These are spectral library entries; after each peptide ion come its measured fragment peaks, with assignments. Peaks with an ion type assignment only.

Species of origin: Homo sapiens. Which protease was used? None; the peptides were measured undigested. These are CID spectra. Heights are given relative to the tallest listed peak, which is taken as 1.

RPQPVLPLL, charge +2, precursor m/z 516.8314
227.1754 (0.02) <y2-H2O>, 254.1610 (0.02) <b2>,
342.2384 (0.55) <y3>, 394.7419 (0.35) <b7++>,
451.2862 (0.12) <b8++>, 455.3246 (0.07) <y4>,
578.3398 (0.05) <b5>, 651.4449 (0.02) <y6>,
691.4247 (1.00) <b6>, 779.5005 (0.02) <y7>,
901.5624 (0.18) <b8>
How sure: 99%

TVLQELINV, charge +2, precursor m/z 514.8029
201.1237 (0.05) <b2>, 215.1033 (0.06) <y2-NH3>,
232.1291 (0.45) <y2>, 345.2134 (0.26) <y3>,
442.2672 (0.07) <b4>, 458.2972 (0.15) <y4>,
571.3094 (0.18) <b5>, 587.3412 (0.08) <y5>,
684.3917 (0.40) <b6>, 779.4656 (0.10) <b7-H2O>,
797.4768 (1.00) <b7>, 911.5219 (0.30) <b8>
How sure: 99%

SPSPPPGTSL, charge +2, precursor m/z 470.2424
185.0919 (0.14) <b2>, 219.1335 (0.47) <y2>,
369.1735 (0.19) <b4>, 448.2193 (0.34) <b5-H2O>,
456.2427 (0.11) <y5-H2O>, 466.2310 (0.10) <b5>,
563.2842 (0.10) <b6>, 571.3096 (0.40) <y6>,
668.3626 (0.56) <y7>, 721.3513 (1.00) <b8>,
737.3912 (0.09) <y8-H2O>, 790.3740 (0.27) <b9-H2O>,
808.3878 (0.62) <b9>
How sure: 99%